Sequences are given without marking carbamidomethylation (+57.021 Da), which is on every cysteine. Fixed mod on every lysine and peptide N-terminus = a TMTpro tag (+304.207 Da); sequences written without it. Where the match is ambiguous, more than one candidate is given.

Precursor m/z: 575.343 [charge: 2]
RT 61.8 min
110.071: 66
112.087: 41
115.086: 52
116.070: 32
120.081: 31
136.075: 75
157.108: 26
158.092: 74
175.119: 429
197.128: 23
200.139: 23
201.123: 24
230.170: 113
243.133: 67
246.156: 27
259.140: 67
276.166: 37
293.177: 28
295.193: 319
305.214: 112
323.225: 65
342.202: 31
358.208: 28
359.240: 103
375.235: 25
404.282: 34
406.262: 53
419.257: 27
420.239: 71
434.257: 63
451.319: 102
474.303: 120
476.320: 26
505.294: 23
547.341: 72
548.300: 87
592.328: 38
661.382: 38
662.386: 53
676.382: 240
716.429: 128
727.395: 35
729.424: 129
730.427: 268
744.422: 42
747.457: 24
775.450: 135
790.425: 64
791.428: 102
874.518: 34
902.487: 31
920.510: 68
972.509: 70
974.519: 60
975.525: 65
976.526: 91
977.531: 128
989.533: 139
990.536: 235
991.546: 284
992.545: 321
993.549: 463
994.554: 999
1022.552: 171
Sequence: ELEVVTR, probability 0.99
Monoisotopic mass: 1148.6726 Da
Intensity explained: 25%
Order not shown by the fragments: none
What each peak is: 112.087 is Imm-R-NH3, 157.108 is y1-H2O, 158.092 is y1-NH3, 175.119 is y1, 259.140 is y2-NH3, 276.166 is y2, 305.214 is intact tag, 342.202 is internal LEV, 358.208 is y3-NH3, 375.235 is y3, 406.262 is a1, 434.257 is b1, 474.303 is y4, 547.341 is b2, 676.382 is b3, 716.429 is y6, 747.457 is a4, 775.450 is b4, 874.518 is b5

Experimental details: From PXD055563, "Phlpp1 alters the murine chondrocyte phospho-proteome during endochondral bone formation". Sample species: Mus musculus. Sample details: material: chondrocytes; extract: total protein (unenriched); fraction: 06. The enzyme used for digestion was trypsin. MS used: Orbitrap Fusion Lumos.